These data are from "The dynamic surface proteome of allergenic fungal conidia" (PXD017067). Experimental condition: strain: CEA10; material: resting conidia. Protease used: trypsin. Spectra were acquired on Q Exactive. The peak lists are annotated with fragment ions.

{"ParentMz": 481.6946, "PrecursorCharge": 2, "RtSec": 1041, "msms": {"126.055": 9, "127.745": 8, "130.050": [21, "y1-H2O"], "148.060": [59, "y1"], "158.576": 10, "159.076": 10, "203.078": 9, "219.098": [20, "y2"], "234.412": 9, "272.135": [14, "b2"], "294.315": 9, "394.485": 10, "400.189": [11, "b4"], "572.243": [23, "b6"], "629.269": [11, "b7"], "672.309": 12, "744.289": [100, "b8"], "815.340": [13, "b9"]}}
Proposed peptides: {"RDGAGDGDAE": "confident, 99%"}
Error: +1.0 ppm
Source protein: Uncharacterized protein (AFUA_2G05635, A4D9W2)
Neutral mass: 961.375 Da
Order not fixed by the main ion series: R1-D2, G3-A4, G5-D6